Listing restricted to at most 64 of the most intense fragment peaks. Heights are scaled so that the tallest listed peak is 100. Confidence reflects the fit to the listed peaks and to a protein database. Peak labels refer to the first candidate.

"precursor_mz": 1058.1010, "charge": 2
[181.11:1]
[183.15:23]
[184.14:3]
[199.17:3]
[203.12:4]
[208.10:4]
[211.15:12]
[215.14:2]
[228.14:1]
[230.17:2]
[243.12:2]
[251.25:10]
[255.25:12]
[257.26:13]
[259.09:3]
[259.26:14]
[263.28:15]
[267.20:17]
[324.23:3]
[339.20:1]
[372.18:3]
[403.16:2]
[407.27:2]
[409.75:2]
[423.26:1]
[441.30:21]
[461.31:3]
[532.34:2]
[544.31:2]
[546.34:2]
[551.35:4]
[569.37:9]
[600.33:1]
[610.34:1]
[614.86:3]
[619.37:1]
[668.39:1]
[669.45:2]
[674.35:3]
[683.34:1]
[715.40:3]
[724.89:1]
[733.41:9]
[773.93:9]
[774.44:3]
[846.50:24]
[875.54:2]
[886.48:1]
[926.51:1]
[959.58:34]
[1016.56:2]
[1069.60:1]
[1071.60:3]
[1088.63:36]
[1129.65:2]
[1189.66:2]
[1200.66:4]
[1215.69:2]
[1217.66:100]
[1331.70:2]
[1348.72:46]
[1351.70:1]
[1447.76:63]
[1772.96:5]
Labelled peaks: 441.30 -> y4 | 569.37 -> y5 +Q | 532.34 -> b3 +[TMTpro]-GGI | 619.37 -> b4 +S | 733.41 -> b5 +N | 846.50 -> b6 +I | 959.58 -> b7 +L | 1088.63 -> b8 +E | 1217.66 -> b9 +E | 1348.72 -> b10 +M | 1447.76 -> b11 +V | 715.40 -> b5-H2O | 1071.60 -> b8-NH3 | 183.15 -> int. PL-CO | 211.15 -> int. PL | 259.09 -> int. EE | 339.20 -> int. QPL | 372.18 -> int. LEE
Candidate sequences: {"[TMTpro]-GGISNILEEMVVQPLLV": 0.99}
Chemical formula: C89[13C]7H164N20[15N]2O28S
Calculated monoisotopic mass: 2114.1982 Da
Error: -5.1 ppm
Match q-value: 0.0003
Measured neutral mass: 2114.187 Da
Cleavage: one end was not made by the enzyme
Order not fixed by the main ion series: G1-I3, P14-V17

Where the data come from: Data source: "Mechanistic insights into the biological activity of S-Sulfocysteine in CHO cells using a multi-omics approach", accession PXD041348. The sample originates from Cricetulus griseus. Recorded for this sample: run type: fraction series; strain: CHO-K1 GS; material: cells; extract: tryptic peptides, high pH reversed-phase fraction; fraction: fraction 3. Digestion was done with trypsin. The measurements were made on timsTOF Pro.